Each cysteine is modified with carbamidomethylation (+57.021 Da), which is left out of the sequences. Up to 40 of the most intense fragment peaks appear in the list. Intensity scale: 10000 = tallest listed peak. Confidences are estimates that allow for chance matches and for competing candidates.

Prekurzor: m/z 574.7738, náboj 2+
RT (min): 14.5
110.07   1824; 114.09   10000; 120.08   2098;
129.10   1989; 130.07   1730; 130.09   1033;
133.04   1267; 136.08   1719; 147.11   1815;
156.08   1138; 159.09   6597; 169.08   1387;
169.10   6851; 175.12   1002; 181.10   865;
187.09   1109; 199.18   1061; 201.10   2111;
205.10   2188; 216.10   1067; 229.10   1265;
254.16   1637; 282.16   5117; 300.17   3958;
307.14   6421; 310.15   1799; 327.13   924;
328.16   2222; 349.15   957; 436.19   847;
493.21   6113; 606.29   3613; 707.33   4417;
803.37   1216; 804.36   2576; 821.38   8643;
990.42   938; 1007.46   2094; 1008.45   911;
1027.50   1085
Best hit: (+42.01)-VWNTLGECK (medium)
Neutral mass: 1147.533 Da
Matched peaks:
110.07   1824 [?]; 114.09   10000 [a1]; 120.08   2098 [?];
129.10   1989 [y1-H2O]; 130.07   1730 [?]; 130.09   1033 [y1-NH3];
133.04   1267 [imm C(cam)]; 136.08   1719 [?]; 147.11   1815 [y1];
156.08   1138 [?]; 159.09   6597 [imm W]; 169.08   1387 [?];
169.10   6851 [?]; 175.12   1002 [?]; 181.10   865 [?];
187.09   1109 [?]; 199.18   1061 [?]; 201.10   2111 [?];
205.10   2188 [?]; 216.10   1067 [internal NT]; 229.10   1265 [?];
254.16   1637 [?]; 282.16   5117 [?]; 300.17   3958 [a2];
307.14   6421 [y2]; 310.15   1799 [b2-H2O]; 327.13   924 [?];
328.16   2222 [b2]; 349.15   957 [?]; 436.19   847 [y3];
493.21   6113 [y4]; 606.29   3613 [y5]; 707.33   4417 [y6];
803.37   1216 [y7-H2O]; 804.36   2576 [y7-NH3]; 821.38   8643 [y7];
990.42   938 [y8-NH3]; 1007.46   2094 [y8]; 1008.45   911 [?];
1027.50   1085 [?]

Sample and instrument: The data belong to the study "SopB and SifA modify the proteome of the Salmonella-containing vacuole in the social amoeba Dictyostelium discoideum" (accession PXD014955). Species in the dataset: Dictyostelium discoideum and Salmonella enterica subsp. enterica serovar Typhimurium str. 14028S. Sample conditions: fraction: gel slice 7. Protein cleavage by trypsin. The mass spectrometer used was Q Exactive, with HCD as the fragmentation method.